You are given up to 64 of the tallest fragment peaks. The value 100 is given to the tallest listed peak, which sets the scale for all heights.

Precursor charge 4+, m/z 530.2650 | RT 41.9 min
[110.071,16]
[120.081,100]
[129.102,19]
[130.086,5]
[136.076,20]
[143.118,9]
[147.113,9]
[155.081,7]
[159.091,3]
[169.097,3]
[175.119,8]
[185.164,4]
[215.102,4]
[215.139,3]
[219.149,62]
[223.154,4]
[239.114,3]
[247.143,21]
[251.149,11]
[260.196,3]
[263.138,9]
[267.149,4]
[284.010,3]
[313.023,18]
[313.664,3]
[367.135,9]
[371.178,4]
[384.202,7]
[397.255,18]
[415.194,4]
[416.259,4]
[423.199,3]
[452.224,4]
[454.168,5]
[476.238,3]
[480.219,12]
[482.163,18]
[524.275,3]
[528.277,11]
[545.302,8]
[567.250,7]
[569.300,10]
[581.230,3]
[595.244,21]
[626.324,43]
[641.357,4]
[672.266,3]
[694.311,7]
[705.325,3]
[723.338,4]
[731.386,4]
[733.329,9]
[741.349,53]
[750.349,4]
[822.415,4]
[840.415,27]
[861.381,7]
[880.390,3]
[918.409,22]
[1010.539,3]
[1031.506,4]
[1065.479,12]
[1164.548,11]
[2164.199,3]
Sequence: VFFVHEGYQGLVDGGDHIK as its M+1 isotope [0.90]
PTMs: none
Monoisotopic mass: 2116.0378 Da
Explained intensity: 64%
Backbone bonds with an ion: 10 of 18
Taxon: Homo sapiens
What each peak is: immonium H at 110.071; immonium F at 120.081; y1-H2O+ at 129.102; y1-NH3+ at 130.086; immonium Y at 136.076; y1+ at 147.113; internal-VD at 215.102; a2+ at 219.149; internal-HI-CO at 223.154; b2+ at 247.143; internal-HI at 251.149; y2+ at 260.196; y6++ at 313.664; internal-GGDH at 367.135; y7++ at 371.178; internal-FVH at 384.202; y3+ at 397.255; internal-VHEG at 423.199; y5+ at 569.300; y6+ at 626.324; y7-H2O+ at 723.338; y7+ at 741.349; y8-H2O+ at 822.415; y8+ at 840.415; y10+ at 1010.539; b10+ at 1164.548

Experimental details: Material from Homo sapiens was analysed. Digestion of the proteins employed trypsin. Fragmented using HCD.